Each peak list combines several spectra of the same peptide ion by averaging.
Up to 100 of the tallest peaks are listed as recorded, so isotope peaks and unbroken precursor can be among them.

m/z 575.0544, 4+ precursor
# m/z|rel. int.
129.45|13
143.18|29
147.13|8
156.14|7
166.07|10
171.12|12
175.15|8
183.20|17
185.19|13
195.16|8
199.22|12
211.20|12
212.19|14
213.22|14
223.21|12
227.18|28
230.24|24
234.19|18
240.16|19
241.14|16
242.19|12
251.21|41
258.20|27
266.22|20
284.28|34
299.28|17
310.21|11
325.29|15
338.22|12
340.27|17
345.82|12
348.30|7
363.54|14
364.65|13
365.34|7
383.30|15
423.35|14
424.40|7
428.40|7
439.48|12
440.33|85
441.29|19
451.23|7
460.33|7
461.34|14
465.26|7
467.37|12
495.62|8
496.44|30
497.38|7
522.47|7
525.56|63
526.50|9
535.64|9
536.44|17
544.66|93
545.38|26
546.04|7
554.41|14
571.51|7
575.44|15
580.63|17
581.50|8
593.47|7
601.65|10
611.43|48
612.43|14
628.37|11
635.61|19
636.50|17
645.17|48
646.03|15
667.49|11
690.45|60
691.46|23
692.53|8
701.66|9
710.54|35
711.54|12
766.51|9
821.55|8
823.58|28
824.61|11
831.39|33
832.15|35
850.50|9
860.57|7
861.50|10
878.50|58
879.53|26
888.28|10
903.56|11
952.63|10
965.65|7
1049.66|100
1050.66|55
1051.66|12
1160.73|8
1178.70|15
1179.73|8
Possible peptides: {"LHPINDMGIQEPELVDLVHK": 0.99}
Mods: none
Calculated mass: 2296.1886 Da
Matched intensity: 43%
Cleavages seen: 16 of 19
Residues the ladder does not order: L1-H2, N5-D6, I9-Q10
Interpreted peaks: 147.13 = y1 | 284.28 = y2 | 383.30 = y3 | 496.44 = y4 | 611.43 = y5 | 710.54 = y6 | 823.58 = y7 | 952.63 = y8 | 1049.66 = y9 | 525.56 = y9^2+ | 1178.70 = y10 | 251.21 = b2 | 348.30 = b3 | 461.34 = b4 | 690.45 = b6 | 345.82 = b6^2+ | 821.55 = b7 | 878.50 = b8 | 266.22 = y2-H2O | 365.34 = y3-H2O | 593.47 = y5-H2O | 1160.73 = y10-H2O | 860.57 = b8-H2O | 861.50 = b8-NH3 | 223.21 = a2 | 850.50 = a8 | 497.38 = y4 isotope | 612.43 = y5 isotope | 691.46 = b6 isotope | 711.54 = y6 isotope | 824.61 = y7 isotope | 879.53 = b8 isotope | 1050.66 = y9 isotope | 1179.73 = y10 isotope

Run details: Biological source: Zea mays. Fragmentation = HCD. The fragment scans are low resolution (about ±0.5 m/z).